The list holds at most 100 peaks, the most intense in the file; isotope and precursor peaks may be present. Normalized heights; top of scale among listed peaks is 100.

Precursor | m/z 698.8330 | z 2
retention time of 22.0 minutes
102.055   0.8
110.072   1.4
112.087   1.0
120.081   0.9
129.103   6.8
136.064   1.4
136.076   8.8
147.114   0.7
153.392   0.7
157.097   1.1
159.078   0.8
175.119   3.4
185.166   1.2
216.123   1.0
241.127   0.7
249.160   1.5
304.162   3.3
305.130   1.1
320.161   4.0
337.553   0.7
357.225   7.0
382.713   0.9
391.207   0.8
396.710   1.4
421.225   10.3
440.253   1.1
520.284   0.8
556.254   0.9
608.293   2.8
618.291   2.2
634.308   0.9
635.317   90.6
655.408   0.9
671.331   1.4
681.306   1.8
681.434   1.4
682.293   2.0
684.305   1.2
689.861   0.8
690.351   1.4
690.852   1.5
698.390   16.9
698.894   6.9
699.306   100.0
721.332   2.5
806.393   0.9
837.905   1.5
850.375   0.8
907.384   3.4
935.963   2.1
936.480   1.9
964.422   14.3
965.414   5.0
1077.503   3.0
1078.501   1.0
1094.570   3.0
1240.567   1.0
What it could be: {"GVYLGGESMAEGAR": "good, 90%"}
Chemical formula: C58H93N17O21S
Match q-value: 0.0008
Observed mass: 1395.651 Da
Residues the ladder does not order: G1-V2, S8-A13
Marked peaks: immonium E 102.055 | immonium R-NH3 112.087 | a2 129.103 | immonium Y 136.076 | b2 157.097 | y1 175.119 | b3 320.161 | y7 721.332 | y8 850.375 | y10 964.422 | y11 1077.503 | y11 isotope 1078.501 | y12 1240.567

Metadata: Species of origin: Desulfofundulus sp. TPOSR. Conditions of this sample: strain: TPOSR (DSM 110707); genome: GCF_011393055.1; material: cells; treatment: lactate (20 mM) as electron donor; time: mid-exponential phase. Enzyme: trypsin. These are HCD spectra acquired on Orbitrap Exploris 480.